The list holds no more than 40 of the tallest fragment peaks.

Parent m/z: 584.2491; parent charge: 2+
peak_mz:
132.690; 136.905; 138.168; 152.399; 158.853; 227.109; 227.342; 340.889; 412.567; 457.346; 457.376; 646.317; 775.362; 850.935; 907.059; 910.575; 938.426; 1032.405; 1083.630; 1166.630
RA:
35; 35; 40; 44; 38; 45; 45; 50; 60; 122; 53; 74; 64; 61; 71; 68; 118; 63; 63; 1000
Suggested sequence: NDYEEQVDR, highly likely, 90%
Modifications: none
Formula: C47H70N14O21
Precursor error: -0.3 ppm
Matched intensity: 12%
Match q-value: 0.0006
Precursor neutral mass: 1166.484 Da
Order not shown by the fragments: N1-D2, E5-R9
Assigned peaks: 938.426 is y7, 646.317 is y5, 775.362 is y6

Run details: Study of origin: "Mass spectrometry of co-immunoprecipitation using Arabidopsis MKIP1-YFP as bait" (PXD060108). Biological source: Arabidopsis thaliana. The sample: strain: Col-0; extract: anti-YFP co-immunoprecipitate. Enzyme: trypsin. Measurements were performed with Q Exactive as the instrument. Multiply charged fragments may be listed at their singly charged m/z, since the data were charge-deconvoluted.